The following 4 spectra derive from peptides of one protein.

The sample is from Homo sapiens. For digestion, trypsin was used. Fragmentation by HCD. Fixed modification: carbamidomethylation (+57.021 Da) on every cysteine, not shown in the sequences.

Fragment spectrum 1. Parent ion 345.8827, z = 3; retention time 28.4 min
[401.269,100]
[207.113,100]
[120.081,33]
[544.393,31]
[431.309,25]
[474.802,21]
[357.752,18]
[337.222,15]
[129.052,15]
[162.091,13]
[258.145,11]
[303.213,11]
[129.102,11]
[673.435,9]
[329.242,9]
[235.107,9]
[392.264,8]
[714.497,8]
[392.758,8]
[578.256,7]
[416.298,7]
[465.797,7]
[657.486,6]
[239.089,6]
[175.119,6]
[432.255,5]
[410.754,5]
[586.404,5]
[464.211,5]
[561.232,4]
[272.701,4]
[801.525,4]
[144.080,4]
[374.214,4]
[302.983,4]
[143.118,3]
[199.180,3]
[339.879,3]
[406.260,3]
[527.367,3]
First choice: SFSGLIKRK (0.99)
Peak labels: y2 = 303.213; y3 = 431.309; y4 = 544.393; y4²⁺ = 272.701; y5²⁺ = 329.242; y6 = 714.497; y6²⁺ = 357.752; y7 = 801.525; y7²⁺ = 401.269; y8²⁺ = 474.802; b2 = 235.107; y1-H2O = 129.102; y4-NH3 = 527.367; y7-H2O²⁺ = 392.264; y7-NH3²⁺ = 392.758; y8-H2O²⁺ = 465.797; a2 = 207.113; precursor-H2O³⁺ = 339.879; internal-SGL = 258.145; imm. F = 120.081

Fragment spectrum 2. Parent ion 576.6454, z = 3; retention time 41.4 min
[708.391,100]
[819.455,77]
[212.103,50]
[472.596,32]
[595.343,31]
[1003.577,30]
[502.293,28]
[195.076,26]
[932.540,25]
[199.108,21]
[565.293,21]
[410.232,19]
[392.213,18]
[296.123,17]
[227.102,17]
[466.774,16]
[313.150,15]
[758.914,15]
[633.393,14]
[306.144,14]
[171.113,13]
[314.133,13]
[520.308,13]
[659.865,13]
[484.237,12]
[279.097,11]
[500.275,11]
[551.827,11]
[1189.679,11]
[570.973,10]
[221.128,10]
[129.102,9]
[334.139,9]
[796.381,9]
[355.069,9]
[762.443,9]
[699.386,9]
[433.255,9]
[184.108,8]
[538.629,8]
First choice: NPTPESVAIGELKGTSK (0.99)
Peak labels: y4 = 392.213; y5 = 520.308; y6 = 633.393; y8 = 819.455; y8²⁺ = 410.232; y9 = 932.540; y9²⁺ = 466.774; y10 = 1003.577; y10²⁺ = 502.293; y11²⁺ = 551.827; y12 = 1189.679; y12²⁺ = 595.343; y13²⁺ = 659.865; y14²⁺ = 708.391; y14³⁺ = 472.596; y15²⁺ = 758.914; y16³⁺ = 538.629; b2 = 212.103; b3 = 313.150; b8 = 796.381; y1-H2O = 129.102; y14-H2O²⁺ = 699.386; b2-NH3 = 195.076; b3-NH3 = 296.123; a2 = 184.108; precursor-NH3³⁺ = 570.973; internal-VA = 171.113; internal-PT = 199.108; internal-PE = 227.102; internal-PES = 314.133; internal-PESVA = 484.237

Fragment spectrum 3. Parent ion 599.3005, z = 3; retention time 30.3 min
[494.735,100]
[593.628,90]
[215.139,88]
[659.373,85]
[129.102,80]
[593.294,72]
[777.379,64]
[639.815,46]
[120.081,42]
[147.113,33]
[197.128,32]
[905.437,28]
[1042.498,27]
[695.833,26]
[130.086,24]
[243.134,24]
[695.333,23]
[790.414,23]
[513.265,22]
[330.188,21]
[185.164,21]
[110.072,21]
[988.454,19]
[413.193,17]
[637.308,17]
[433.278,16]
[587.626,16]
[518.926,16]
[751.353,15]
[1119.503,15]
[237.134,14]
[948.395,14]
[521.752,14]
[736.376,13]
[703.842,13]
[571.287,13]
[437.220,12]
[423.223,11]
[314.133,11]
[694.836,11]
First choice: ELFQHVHDMPESAKK (0.99)
Peak labels: y1 = 147.113; y4 = 433.278; y6 = 659.373; y6²⁺ = 330.188; y7 = 790.414; y8 = 905.437; y9 = 1042.498; y9²⁺ = 521.752; y10²⁺ = 571.287; y11²⁺ = 639.815; y12²⁺ = 703.842; y13²⁺ = 777.379; b2 = 243.134; y1-H2O = 129.102; y1-NH3 = 130.086; y12-H2O²⁺ = 694.836; y12-NH3²⁺ = 695.333; b5-H2O = 637.308; b6-H2O = 736.376; b7-H2O²⁺ = 437.220; b8-H2O = 988.454; b8-H2O²⁺ = 494.735; b9-H2O = 1119.503; a2 = 215.139; precursor-H2O³⁺ = 593.294; precursor-NH3³⁺ = 593.628; internal-HV = 237.134; internal-PES = 314.133; internal-FQH = 413.193; internal-PESAK = 513.265; imm. H = 110.072; imm. F = 120.081; y12-NH3²⁺+i = 695.833

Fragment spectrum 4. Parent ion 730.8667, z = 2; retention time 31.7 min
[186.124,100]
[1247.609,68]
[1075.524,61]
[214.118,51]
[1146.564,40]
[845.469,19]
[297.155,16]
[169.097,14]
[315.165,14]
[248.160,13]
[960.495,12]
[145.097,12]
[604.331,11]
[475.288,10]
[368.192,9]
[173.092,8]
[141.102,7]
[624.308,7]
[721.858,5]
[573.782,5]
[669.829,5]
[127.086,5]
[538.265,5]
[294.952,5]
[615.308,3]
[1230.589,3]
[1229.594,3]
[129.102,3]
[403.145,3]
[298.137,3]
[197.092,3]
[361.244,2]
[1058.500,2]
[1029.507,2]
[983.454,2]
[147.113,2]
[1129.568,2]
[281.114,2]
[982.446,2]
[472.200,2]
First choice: NVTAN(deam)DLQENITK (0.99)
Peak labels: y1 = 147.113; y2 = 248.160; y3 = 361.244; y4 = 475.288; y5 = 604.331; y7 = 845.469; y8 = 960.495; y9 = 1075.524; y9²⁺ = 538.265; y10 = 1146.564; y10²⁺ = 573.782; y11 = 1247.609; y11²⁺ = 624.308; b2 = 214.118; b3 = 315.165; y1-H2O = 129.102; y9-NH3 = 1058.500; y11-H2O = 1229.594; y11-NH3 = 1230.589; y11-H2O²⁺ = 615.308; b2-NH3 = 197.092; b3-H2O = 297.155; b3-NH3 = 298.137; b4-H2O = 368.192; a2 = 186.124; precursor-H2O²⁺ = 721.858; internal-TA-CO = 145.097; internal-TA = 173.092; internal-TAN(deam)D = 403.145; internal-N(deam)DLQ = 472.200

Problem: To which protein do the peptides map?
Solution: Rho GTPase-activating protein 19 (ARHGAP19, Q14CB8).

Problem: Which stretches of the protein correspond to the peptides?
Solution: NVTANDLQENITK (280-292), ELFQHVHDMPESAKK (375-389), SFSGLIKRK (422-430), NPTPESVAIGELKGTSK (444-460).

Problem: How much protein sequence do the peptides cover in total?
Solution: They cover 54 of 494 residues (11%).